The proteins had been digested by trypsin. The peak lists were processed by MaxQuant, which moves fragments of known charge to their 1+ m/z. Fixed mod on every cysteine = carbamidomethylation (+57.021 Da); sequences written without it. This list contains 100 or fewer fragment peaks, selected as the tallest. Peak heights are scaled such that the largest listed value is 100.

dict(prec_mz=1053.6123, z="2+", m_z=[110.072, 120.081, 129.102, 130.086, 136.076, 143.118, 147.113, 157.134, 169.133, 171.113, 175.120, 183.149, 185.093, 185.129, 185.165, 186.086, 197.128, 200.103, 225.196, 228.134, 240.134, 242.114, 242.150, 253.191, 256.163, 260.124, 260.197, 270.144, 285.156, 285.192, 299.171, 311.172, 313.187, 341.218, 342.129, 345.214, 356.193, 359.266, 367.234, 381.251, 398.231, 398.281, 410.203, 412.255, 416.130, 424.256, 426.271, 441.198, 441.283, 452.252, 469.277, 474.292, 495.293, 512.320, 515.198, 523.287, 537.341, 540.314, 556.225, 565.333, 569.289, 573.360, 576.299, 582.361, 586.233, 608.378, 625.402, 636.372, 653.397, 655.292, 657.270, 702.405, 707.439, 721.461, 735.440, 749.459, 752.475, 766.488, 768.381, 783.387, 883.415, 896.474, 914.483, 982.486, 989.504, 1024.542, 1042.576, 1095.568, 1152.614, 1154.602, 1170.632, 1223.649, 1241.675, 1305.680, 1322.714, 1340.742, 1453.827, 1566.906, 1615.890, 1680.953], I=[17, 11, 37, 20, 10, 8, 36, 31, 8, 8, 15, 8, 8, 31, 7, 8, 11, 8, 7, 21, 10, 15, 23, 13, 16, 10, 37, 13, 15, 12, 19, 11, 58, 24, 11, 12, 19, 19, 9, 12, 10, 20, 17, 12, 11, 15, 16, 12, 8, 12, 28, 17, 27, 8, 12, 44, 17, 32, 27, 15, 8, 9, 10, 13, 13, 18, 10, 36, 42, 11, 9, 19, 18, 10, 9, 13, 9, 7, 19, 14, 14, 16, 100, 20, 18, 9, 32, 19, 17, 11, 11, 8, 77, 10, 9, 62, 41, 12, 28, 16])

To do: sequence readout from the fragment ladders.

Given a precursor m/z of 1053.6123 and a charge of 2+, the neutral mass equals 2105.210 Da.

The y-ion series, read from the C-terminus, with a start of 19.018 (water plus a proton):
y1 147.113: +128.095 = K
y2 260.197: +113.084 = L/I
y3 359.266: +99.069 = V
y4 474.292: +115.026 = D
y5 573.360: +99.068 = V
y6 702.405: +129.045 = E
y8 914.483: +212.078 = a gap that may be D + P (this step gives no order)
y9 1042.576: +128.093 = K
y10 1170.632: +128.056 = Q
y11 1241.675: +71.043 = A
y12 1340.742: +99.067 = V
y13 1453.827: +113.085 = L/I
y14 1566.906: +113.079 = L/I
y15 1680.953: +114.047 = N
Whole peptide (MH+) minus the last y ion: 425.26 = a gap (residues unknown)

b series, reading in from the N-terminus, initial value a proton (1.007):
b2 185.129: +184.122 = a gap that may be A + L/I (this step gives no order)
b3 256.163: +71.034 = A
b4 313.187: +57.024 = G
b5 426.271: +113.084 = L/I
b6 540.314: +114.043 = N
b7 653.397: +113.083 = L/I
b8 766.488: +113.091 = L/I

The steps fix [gap 184.122]AGLNLLVAQK[gap 212.078]EVDVLK, where a mass stands for residues that they leave open. Mass does not tell L from I, so L stands for either.

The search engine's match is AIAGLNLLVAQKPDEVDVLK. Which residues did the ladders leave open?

184.122 Da is AI, whose residues add up to 184.121.
212.078 Da is PD, whose residues add up to 212.080.
Calculated mass 2105.210 Da; observed 2105.210 Da.

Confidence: 99%
Ions assigned: y1-18 = 129.102; y1-17 = 130.086; int. GL-28 = 143.118; y1 = 147.113; a2 = 157.134; int. GL = 171.113; b2 = 185.129; int. AQ = 200.103; int. LN = 228.134; int. IAG = 242.150; b3 = 256.163; y2 = 260.197; int. GLN = 285.156; a4 = 285.192; int. VAQ = 299.171; b4 = 313.187; int. LNL = 341.218; int. PDE = 342.129; int. AGLN = 356.193; y3 = 359.266; a5 = 398.281; int. LVAQ = 412.255; b5 = 426.271; int. PDEV = 441.198; y4 = 474.292; a6 = 512.320; b6-17 = 523.287; b6 = 540.314; int. PDEVD = 556.225; y5 = 573.360; a7 = 625.402; b7-17 = 636.372; b7 = 653.397; int. PDEVDV = 655.292; y6 = 702.405; b8-17 = 749.459; b8 = 766.488; y8-18 = 896.474; y8 = 914.483; y9 = 1042.576; y10 = 1170.632; y11 = 1241.675; y12 = 1340.742; y13 = 1453.827; y14 = 1566.906; y15 = 1680.953